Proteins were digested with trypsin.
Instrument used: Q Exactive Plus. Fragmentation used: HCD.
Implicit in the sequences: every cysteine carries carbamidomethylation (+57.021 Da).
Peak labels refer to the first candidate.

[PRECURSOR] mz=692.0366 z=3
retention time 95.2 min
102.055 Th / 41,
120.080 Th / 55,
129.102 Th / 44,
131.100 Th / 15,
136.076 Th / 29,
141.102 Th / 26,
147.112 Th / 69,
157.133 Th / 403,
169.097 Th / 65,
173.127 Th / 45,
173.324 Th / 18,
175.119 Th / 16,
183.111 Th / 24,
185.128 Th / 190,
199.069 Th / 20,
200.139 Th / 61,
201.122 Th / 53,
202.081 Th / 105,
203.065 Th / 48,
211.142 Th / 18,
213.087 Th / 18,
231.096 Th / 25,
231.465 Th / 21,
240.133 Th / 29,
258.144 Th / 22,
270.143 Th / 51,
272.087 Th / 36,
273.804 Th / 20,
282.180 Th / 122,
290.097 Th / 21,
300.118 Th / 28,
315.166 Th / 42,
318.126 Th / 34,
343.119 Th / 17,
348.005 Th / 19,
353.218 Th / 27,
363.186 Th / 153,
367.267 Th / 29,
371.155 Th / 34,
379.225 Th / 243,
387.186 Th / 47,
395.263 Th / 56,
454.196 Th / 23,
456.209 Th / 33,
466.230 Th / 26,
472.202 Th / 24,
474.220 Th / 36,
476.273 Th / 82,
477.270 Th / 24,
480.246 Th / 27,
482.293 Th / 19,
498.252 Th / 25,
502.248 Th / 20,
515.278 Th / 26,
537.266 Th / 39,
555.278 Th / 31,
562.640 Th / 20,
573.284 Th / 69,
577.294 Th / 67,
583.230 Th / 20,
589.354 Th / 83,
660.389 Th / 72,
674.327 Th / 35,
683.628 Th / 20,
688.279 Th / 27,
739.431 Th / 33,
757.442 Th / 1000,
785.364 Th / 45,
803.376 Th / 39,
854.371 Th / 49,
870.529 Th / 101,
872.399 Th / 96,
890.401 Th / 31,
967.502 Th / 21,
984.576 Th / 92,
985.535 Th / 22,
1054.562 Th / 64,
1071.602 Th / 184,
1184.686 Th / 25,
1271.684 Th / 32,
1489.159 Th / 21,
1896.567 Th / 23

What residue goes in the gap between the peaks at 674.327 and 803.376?
A difference of 129.049 is observed; it matches glutamate (E), residue mass 129.043.

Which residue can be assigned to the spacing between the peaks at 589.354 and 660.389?
Difference 71.035, in line with alanine (A) (residue mass 71.037).

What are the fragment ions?
757.442 = y7, 157.133 = a2, 379.225 = y7 2+, 185.128 = b2, 1071.602 = y10, 363.186 = y3, 282.180 = internal LPA, 202.081 = internal SN, 870.529 = y8, 872.399 = b9-H2O, 984.576 = y9, 589.354 = y5, 476.273 = y4, 660.389 = y6, 573.284 = b6, 147.112 = y1, 169.097 = internal PA, 1054.562 = y10-NH3, 395.263 = internal LPAL, 201.122 = internal LS, 203.065 = internal SD, 387.186 = b4, 173.127 = internal LS-CO, 785.364 = b8-H2O, 129.102 = y1-H2O, 315.166 = internal ISN, 102.055 = imm E, 803.376 = b8, 272.087 = internal SDS-H2O, 474.220 = b5, 674.327 = b7, 456.209 = b5-H2O, 739.431 = y7-H2O, 890.401 = b9, 555.278 = b6-H2O, 141.102 = internal PA-CO, 231.096 = internal TE, 1184.686 = y11, 183.111 = internal LS-H2O, 258.144 = y2-H2O, 290.097 = internal SDS, 482.293 = internal PALLS, 213.087 = internal TE-H2O, 211.142 = internal LP

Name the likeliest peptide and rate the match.
ALSDSVTESISNLPALLSEK (confidence 99%)

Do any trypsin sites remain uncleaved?
No.

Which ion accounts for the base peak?
The annotation at m/z 757.442 is y7, which stands for the last 7 residues (PALLSEK), charge 1+.

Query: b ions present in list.
b2, b4, b5, b6, b7, b8 and b9.